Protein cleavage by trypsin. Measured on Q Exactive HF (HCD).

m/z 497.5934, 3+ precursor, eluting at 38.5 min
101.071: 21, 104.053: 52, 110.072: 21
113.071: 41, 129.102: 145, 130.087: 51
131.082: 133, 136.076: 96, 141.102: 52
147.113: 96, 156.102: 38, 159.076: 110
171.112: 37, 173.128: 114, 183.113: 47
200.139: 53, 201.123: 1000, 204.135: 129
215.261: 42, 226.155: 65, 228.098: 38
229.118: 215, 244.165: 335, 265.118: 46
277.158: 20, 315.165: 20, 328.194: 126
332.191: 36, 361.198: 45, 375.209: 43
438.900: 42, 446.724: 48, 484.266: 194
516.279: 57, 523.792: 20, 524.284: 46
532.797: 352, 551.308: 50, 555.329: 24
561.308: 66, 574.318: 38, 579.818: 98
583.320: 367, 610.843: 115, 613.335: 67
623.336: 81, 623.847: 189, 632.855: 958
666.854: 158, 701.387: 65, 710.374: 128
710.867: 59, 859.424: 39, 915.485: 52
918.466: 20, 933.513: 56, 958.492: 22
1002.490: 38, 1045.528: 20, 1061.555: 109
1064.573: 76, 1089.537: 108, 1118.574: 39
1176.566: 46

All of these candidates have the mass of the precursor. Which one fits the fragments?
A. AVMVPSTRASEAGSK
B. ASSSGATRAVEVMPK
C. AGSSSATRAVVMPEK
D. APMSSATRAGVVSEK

Final answer: B, ASSSGATRAVEVMPK. For the b and y ions, the match counts are 3 for A, 9 for B, 4 for C and 2 for D.

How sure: almost certain
Ion assignments: imm. M (104.053), y1-H2O (129.102), y1-NH3 (130.087), a2 (131.082), y1 (147.113), b2 (159.076), y2-H2O (226.155), b3-H2O (228.098), y2 (244.165), y3 (375.209), y10(2+) (551.308), y11(2+) (579.818), y12(2+) (623.336), y13(2+) (666.854), y14(2+) (710.374)